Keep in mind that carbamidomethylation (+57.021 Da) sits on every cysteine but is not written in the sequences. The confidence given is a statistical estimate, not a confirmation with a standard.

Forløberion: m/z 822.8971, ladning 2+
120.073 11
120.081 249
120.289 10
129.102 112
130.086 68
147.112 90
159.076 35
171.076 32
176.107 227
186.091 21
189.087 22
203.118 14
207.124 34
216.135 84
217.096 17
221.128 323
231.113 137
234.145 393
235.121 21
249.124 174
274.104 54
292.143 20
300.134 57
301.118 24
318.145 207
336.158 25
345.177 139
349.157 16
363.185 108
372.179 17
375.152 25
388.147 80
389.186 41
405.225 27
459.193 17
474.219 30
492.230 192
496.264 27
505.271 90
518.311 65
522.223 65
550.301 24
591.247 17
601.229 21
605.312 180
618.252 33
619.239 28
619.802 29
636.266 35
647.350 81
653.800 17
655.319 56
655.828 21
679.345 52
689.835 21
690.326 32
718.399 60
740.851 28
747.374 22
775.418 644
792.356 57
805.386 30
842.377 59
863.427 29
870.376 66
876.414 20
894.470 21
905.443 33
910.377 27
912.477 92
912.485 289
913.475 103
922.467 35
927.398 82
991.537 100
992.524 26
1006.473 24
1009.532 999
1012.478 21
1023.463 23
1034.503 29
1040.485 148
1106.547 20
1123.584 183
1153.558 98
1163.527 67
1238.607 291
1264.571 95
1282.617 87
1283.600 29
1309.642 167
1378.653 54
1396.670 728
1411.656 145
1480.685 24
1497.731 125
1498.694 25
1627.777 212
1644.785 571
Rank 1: FTSADNPHGLLEESK
Assignment confidence: very strong
Not ruled out: -
Elemental formula: C71H109N19O26 | Monoisotopic mass: 1643.7791 Da | Matched intensity: 85% | Backbone bonds with an ion: 14 of 14 | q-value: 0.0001 | Neutral mass: 1643.780 Da | Order not fixed by the main ion series: none
Annotation: Imm-F = 120.08 | y1-H2O = 129.10 | y1-NH3 = 130.09 | y1 = 147.11 | internal-SA = 159.08 | internal-TS-H2O = 171.08 | internal-TS = 189.09 | internal-PH-CO = 207.12 | y2-H2O = 216.14 | a2 = 221.13 | b2-H2O = 231.11 | y2 = 234.15 | internal-PH = 235.12 | b2 = 249.12 | internal-SAD = 274.10 | internal-PHG = 292.14 | b3-H2O = 318.15 | b3 = 336.16 | y3-H2O = 345.18 | y3 = 363.19 | internal-LEE = 372.18 | internal-TSAD = 375.15 | internal-SADN = 388.15 | b4-H2O = 389.19 | internal-PHGL = 405.23 | y4-H2O = 474.22 | y4 = 492.23 | y9-H2O++ = 496.26 | y9++ = 505.27 | internal-PHGLL = 518.31 | b5 = 522.22 | y5 = 605.31 | b6-H2O = 618.25 | b6-NH3 = 619.24 | y11++ = 619.80 | b6 = 636.27 | internal-PHGLLE = 647.35 | y12++ = 655.32 | y13-H2O++ = 689.84 | y13-NH3++ = 690.33 | y6 = 718.40 | b14-H2O++ = 740.85 | y7 = 775.42 | a8 = 842.38 | b8 = 870.38 | y8-H2O = 894.47 | b9-NH3 = 910.38 | y8 = 912.48 | y8 iso1 = 913.48 | b9 = 927.40 | y9-H2O = 991.54 | y9-NH3 = 992.52 | y9 = 1009.53 | b10-NH3 = 1023.46 | b10 = 1040.49 | y10-NH3 = 1106.55 | y10 = 1123.58 | b11 = 1153.56 | y11 = 1238.61 | b12-H2O = 1264.57 | b12 = 1282.62 | y12 = 1309.64 | y13-H2O = 1378.65 | y13 = 1396.67 | b13 = 1411.66 | b14-H2O = 1480.69 | y14 = 1497.73 | b14 = 1498.69 | precursor = 1644.79

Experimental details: The study's record names Spodoptera frugiperda and Trichoplusia ni. Recorded for this sample: strain: High Five; material: cells; extract: tryptic peptides, high pH reversed-phase prefractionated; method: MaxQuant Andromeda peak list, HCD FTMS. The peptides result from digestion with trypsin. Note that fragments of known charge are reported as if singly charged.